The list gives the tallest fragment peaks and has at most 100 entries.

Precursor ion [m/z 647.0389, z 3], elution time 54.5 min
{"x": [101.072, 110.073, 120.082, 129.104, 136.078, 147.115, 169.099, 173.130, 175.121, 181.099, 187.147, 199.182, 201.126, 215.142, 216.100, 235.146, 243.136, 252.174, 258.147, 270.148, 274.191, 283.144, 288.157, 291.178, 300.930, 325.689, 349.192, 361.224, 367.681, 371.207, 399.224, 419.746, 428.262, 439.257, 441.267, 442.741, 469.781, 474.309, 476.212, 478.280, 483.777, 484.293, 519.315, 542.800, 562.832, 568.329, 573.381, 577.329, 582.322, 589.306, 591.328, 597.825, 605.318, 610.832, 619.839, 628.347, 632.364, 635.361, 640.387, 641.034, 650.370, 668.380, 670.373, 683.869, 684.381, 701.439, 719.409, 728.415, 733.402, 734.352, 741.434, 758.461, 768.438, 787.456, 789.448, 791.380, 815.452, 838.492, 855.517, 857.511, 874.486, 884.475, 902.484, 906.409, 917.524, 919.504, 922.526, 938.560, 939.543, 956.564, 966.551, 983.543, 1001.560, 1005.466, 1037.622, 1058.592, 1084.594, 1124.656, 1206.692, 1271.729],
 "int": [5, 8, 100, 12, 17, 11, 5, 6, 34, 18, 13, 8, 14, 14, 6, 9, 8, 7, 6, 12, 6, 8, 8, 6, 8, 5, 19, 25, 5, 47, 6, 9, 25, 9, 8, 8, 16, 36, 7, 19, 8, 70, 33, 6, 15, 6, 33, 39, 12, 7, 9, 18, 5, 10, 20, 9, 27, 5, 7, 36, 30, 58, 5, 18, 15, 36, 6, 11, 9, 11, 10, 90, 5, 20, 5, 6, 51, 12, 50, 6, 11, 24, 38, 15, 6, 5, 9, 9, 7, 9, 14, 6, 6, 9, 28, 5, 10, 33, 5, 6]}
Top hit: RVDIPSFSVT(-18.01)PGQVISVR
Estimated confidence: fairly confident
Chemical formula: C87H143N25O25; Intensity explained: 72%; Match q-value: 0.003; Protein match: Small ribosomal subunit protein uS4 (rpsD, A0AB35G0T1); Location: 126-143; Protein's organism: Leuconostoc gelidum; Observed mass: 1938.095 Da
Peaks accounted for: 120.082 (F immonium), 758.461 (y7), 484.293 (b4), 668.380 (b6), 815.452 (b7), 855.517 (y8), 371.207 (b3), 902.484 (b8), 474.309 (y4), 701.439 (y6), 641.034 (p-H2O^3+), 175.121 (y1), 573.381 (y5), 1124.656 (y11), 519.315 (y10^2+), 650.370 (b6-H2O), 1037.622 (y10), 428.262 (y8^2+), 361.224 (y3), 884.475 (b8-H2O), 787.456 (a7), 619.839 (b12^2+), 181.099 (int(T(-18.01)P)), 683.869 (b13^2+), 469.781 (y9^2+), 562.832 (y11^2+), 201.126 (int(IS)), 270.148 (int(SVT(-18.01))), 582.322 (b11-H2O^2+), 838.492 (y8-NH3), 874.486 (b17-NH3^2+), 728.415 (y14^2+), 741.434 (y7-NH3), 610.832 (b12-H2O^2+), 1084.594 (b10), 419.746 (y8-NH3^2+), 938.560 (y9), 591.328 (b11^2+), 733.402 (b14^2+), 442.741 (b8-H2O^2+), 283.144 (int(PGQ)), 640.387 (a6), 542.800 (b10^2+), 983.543 (b9-H2O), 173.130 (int(IS-CO)), 291.178 (b5^2+), 1001.560 (b9), 719.409 (y14-H2O^2+), 274.191 (y2), 1271.729 (y12), 399.224 (b7-H2O^2+), 101.072 (Q immonium), 325.689 (b6-H2O^2+)

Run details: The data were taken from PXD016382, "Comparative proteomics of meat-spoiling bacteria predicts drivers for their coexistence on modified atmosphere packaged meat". Recorded for this sample: material: bacterial cells; medium: meat simulation medium; time: exponential growth phase. Cleaved with trypsin. Instrument used: Q Exactive HF-X. Fragmentation used: HCD.